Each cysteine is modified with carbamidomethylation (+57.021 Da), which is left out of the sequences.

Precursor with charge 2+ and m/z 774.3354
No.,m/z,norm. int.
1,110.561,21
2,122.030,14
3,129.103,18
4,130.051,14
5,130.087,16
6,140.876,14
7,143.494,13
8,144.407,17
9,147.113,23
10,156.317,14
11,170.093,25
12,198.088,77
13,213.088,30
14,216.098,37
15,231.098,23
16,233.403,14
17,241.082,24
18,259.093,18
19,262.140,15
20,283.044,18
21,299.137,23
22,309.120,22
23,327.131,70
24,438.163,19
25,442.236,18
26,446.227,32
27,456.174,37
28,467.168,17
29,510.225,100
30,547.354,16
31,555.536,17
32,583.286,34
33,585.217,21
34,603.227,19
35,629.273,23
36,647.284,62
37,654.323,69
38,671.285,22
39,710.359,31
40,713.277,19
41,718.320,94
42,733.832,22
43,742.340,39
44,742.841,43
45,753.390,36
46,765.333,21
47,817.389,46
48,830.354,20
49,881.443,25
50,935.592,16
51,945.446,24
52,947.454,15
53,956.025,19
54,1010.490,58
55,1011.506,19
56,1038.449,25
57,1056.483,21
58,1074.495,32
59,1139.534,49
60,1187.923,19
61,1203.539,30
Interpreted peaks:
147.113 → y(1)
262.140 → y(2)
510.225 → y(4)
647.284 → y(5)
718.320 → y(6)
817.389 → y(7)
945.446 → y(8)
1074.495 → y(9)
1203.539 → y(10)
216.098 → b(3)
603.227 → b(6)
830.354 → b(8)
1038.449 → b(10)
129.103 → y(1)-H2O
130.087 → y(1)-NH3
446.227 → y(4)-CH4SO
583.286 → y(5)-CH4SO
629.273 → y(5)-H2O
654.323 → y(6)-CH4SO
753.390 → y(7)-CH4SO
881.443 → y(8)-CH4SO
1010.490 → y(9)-CH4SO
1056.483 → y(9)-H2O
1139.534 → y(10)-CH4SO
198.088 → b(3)-H2O
327.131 → b(4)-H2O
456.174 → b(5)-H2O
585.217 → b(6)-H2O
713.277 → b(7)-H2O
742.340 → precursor-CH4SO++
765.333 → precursor-H2O++
213.088 → internal TE-H2O
231.098 → internal TE
241.082 → internal EE-H2O
259.093 → internal EE
742.841 → precursor-CH4SO++ 13C
Best hit: GGTEEEQVAHTM(+15.99)DK (0.99)
Modifications: oxidation on M12
Molecular formula: C61H98N18O27S
From protein: Transaldolase (TALDO1, A0A671TRA6)
Position in protein: 74-87
Neutral mass: 1546.656 Da
Residues whose order the peaks leave open: G1-T3, T11-M12

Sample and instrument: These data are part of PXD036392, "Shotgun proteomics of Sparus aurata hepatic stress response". Derived from Sparus aurata. Sample conditions: material: liver; trial: overcrowding; time: 54 days. Proteolysis: trypsin. The mass spectrometer used for acquisition was Q Exactive.